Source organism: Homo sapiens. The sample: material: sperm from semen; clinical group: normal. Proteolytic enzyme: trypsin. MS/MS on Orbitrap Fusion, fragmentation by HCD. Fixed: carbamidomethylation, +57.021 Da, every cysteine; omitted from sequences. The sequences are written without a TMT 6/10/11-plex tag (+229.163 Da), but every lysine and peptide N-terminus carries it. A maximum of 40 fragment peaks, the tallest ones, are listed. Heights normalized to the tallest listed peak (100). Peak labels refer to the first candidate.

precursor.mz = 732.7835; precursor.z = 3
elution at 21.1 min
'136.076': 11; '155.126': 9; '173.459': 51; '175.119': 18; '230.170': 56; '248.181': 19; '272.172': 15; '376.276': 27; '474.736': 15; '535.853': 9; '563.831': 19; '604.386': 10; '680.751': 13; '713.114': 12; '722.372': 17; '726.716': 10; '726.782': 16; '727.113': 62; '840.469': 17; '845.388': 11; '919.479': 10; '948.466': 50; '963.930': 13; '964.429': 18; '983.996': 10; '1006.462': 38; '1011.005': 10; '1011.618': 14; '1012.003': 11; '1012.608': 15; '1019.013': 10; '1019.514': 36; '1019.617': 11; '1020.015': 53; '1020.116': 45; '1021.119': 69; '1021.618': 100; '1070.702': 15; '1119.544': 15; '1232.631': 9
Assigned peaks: 175.12 y1 +R; 563.83 y7^2; 1070.70 b5; 535.85 b5^2; 604.39 b6^2 +H; 1011.62 b11^2; 726.78 prec-18^3; 727.11 prec-17^3; 230.17 cleaved tag
Best candidate: LKQIEHTLNEKR (90%)
Mods: only the fixed ones; Elemental formula: C89[13C]12H173N24[15N]3O26; Theoretical neutral mass: 2195.3359 Da; Intensity explained: 23%; Backbone bonds with an ion: 3 of 11; Precursor neutral mass: 2195.329 Da